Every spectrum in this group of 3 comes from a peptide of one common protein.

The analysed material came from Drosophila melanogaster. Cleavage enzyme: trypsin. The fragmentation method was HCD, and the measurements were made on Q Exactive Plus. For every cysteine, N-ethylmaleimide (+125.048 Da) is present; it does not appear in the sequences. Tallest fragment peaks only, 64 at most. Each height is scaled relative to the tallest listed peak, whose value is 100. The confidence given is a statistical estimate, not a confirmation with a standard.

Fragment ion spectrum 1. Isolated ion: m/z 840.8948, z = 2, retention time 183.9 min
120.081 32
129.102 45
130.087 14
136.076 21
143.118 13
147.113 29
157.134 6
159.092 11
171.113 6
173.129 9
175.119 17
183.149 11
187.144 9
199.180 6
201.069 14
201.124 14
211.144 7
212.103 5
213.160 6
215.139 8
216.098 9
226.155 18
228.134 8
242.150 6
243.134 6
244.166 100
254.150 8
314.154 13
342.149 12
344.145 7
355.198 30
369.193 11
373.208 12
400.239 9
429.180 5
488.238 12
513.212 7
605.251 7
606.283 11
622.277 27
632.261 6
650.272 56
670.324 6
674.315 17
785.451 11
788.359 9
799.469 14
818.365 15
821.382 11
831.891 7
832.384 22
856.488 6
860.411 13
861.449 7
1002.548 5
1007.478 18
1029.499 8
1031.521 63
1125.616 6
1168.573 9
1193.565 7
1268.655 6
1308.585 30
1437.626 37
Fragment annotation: 120.081 is Imm-F | 129.102 is y1-H2O | 130.087 is y1-NH3 | 143.118 is int. IG-CO | 147.113 is y1 | 159.092 is Imm-W | 171.113 is int. IG | 183.149 is int. PL-CO | 201.069 is a1 | 211.144 is int. PL | 226.155 is y2-H2O | 244.166 is y2 | 314.154 is a2 | 342.149 is b2 | 355.198 is y3-H2O | 373.208 is y3 | 488.238 is y4 | 513.212 is b4 | 622.277 is a5 | 632.261 is b5-H2O | 650.272 is b5 | 670.324 is y11++ | 674.315 is y5 | 788.359 is int. PLFWDE | 821.382 is y6 | 831.891 is parent-H2O++ | 832.384 is parent-NH3++ | 860.411 is b7 | 1007.478 is b8 | 1031.521 is y8 | 1168.573 is y9 | 1193.565 is b9 | 1308.585 is b10 | 1437.626 is b11
Candidate peptides: {"CIGNHPLFWDEPK": "99%"}

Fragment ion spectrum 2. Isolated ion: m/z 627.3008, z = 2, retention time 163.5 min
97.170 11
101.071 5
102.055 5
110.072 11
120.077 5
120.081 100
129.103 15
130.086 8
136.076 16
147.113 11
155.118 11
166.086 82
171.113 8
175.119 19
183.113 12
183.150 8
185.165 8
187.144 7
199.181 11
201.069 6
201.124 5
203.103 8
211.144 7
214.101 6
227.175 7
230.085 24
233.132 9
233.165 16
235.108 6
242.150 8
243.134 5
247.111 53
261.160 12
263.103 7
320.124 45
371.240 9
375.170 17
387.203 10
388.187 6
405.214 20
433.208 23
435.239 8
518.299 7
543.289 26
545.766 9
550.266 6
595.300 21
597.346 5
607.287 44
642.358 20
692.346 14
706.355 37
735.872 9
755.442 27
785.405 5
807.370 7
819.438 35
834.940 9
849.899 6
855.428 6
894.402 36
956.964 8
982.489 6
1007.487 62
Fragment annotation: 120.081 is Imm-F | 129.103 is y1-H2O | 130.086 is y1-NH3 | 147.113 is y1 | 183.113 is b2-CH4SO | 247.111 is b2 | 375.170 is y2 | 595.300 is parent-CH4SO++ | 692.346 is y5 | 807.370 is y6 | 894.402 is y7 | 1007.487 is y8
Candidate peptides: {"VM(ox)ISDFGLCK": "99%"}
Further peaks fit a co-eluting peptide: GDFILVGDLM(ox)R (2+), giving 175.119 is y1 | 320.124 is b3 | 433.208 is b4 | 435.239 is y3 | 550.266 is y4 | 607.287 is y5 | 706.355 is y6 | 819.438 is y7

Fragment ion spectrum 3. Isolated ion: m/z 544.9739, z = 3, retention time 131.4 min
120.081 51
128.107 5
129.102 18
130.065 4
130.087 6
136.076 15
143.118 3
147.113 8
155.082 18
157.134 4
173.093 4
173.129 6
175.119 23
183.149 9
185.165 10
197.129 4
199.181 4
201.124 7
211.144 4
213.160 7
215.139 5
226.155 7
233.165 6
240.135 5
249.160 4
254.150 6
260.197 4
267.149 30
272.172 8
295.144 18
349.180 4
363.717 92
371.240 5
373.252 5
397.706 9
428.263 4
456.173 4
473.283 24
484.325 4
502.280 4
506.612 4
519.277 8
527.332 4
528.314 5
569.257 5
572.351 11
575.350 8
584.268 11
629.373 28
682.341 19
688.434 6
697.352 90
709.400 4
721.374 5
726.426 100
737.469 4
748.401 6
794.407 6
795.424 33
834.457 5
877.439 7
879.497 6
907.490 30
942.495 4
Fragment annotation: 155.082 is int. PG | 175.119 is y1 | 183.149 is int. LP-CO | 211.144 is int. LP | 226.155 is b2 | 254.150 is int. PGV | 349.180 is b6++ | 363.717 is y7++ | 397.706 is b7++ | 456.173 is int. PNDE | 473.283 is y4 | 569.257 is int. PNDEL | 572.351 is y5 | 584.268 is b5 | 629.373 is y6 | 697.352 is b6 | 709.400 is y7-NH3 | 726.426 is y7 | 794.407 is b7 | 879.497 is a8 | 907.490 is b8
Candidate peptides: {"KPNDELPIPGVGLQR": "99%"}

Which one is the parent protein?
non-specific serine/threonine protein kinase (Ire1, A8JR46).

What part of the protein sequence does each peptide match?
VMISDFGLCK (686-695), CIGNHPLFWDEPK (805-817), KPNDELPIPGVGLQR (1001-1015).

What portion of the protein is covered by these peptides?
38 of 1074 residues covered (4%).